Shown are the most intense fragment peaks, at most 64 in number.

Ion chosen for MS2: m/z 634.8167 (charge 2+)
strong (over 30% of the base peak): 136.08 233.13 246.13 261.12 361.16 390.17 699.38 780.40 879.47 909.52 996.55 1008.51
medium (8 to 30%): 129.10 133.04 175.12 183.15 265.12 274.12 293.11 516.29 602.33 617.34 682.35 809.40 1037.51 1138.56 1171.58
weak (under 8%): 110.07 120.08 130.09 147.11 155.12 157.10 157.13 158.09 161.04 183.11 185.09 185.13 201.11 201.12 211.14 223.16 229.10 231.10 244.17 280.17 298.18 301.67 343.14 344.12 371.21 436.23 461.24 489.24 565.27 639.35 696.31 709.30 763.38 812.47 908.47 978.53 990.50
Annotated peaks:
* 175.12 = y1 +R
* 516.29 = y5
* 617.34 = y6 +T
* 780.40 = y7 +Y
* 879.47 = y8 +V
* 1008.51 = y9 +E
* 1171.58 = y10 +Y
* 261.12 = b2 +PY
* 390.17 = b3 +E
* 489.24 = b4 +V
* 158.09 = y1-NH3
* 371.21 = y3-NH3
* 763.38 = y7-NH3
* 990.50 = y9-H2O
* 233.13 = a2
* 461.24 = a4
* 265.12 = YT internal
* 293.11 = YE internal
* 136.08 = imm Y
ID: PYEVYTGANVR
ID confidence: 0.99
Calculated mass: 1267.6197 Da; Precursor mass error: -0.7 ppm; Matched intensity: 51%; Backbone bonds with an ion: 7 of 10; Precursor neutral mass: 1267.619 Da

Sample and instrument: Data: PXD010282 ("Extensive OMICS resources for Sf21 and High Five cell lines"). Species listed for the study: Spodoptera frugiperda and Trichoplusia ni. Experimental condition: strain: Sf21; material: cells; extract: tryptic peptides, high pH reversed-phase prefractionated; method: MaxQuant Andromeda peak list, HCD FTMS. For digestion, trypsin was used. Fragment m/z values are singly charged equivalents where a charge could be assigned, and as recorded otherwise.